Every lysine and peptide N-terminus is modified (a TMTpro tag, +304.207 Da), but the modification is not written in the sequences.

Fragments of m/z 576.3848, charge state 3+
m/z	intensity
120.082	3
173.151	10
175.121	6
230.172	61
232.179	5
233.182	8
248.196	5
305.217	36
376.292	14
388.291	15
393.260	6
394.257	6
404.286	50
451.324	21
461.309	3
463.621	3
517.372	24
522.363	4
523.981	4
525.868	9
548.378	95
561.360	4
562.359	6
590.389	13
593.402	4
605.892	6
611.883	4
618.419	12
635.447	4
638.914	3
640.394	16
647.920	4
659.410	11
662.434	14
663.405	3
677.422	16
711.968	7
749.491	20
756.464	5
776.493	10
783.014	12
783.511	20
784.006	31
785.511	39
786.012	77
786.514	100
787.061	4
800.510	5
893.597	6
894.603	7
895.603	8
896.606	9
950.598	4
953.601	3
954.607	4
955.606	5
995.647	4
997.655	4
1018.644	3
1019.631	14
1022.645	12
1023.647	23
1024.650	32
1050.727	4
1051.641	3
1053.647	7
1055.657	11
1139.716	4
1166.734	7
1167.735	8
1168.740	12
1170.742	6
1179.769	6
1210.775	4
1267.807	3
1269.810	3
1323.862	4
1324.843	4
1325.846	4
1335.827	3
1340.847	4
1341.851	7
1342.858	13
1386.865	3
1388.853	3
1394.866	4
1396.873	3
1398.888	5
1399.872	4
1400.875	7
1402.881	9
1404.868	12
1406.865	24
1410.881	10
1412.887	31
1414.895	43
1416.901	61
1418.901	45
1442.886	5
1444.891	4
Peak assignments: 305.217 (intact tag); 376.292 (a1); 404.286 (b1); 451.324 (y1); 517.372 (b2); 525.868 (b4++); 548.378 (y2); 590.389 (b5++); 605.892 (y5++); 618.419 (b3); 638.914 (b6++); 659.410 (y3-H2O); 662.434 (y6++); 663.405 (int TKE); 677.422 (y3); 776.493 (int LTKE); 1050.727 (b4); 1179.769 (b5); 1210.775 (y5); 1323.862 (y6)
Suggested sequence: VLTKEPK (99%)
Molecular formula: C61[13C]21H142N12[15N]6O20
Theoretical neutral mass: 1726.1174 Da
Precursor mass error: +8.7 ppm
Share of listed intensity explained: 26%
Cleavages seen: 6 of 6
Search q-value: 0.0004
Neutral mass: 1726.133 Da

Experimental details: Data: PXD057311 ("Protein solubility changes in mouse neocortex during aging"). The sample analysed here came from Mus musculus. Conditions of this sample: run type: fraction series; material: neocortex; fraction: basic pH fraction 30. Enzyme used for proteolysis: trypsin. Acquisition details: instrument Orbitrap Exploris 480, fragmentation HCD.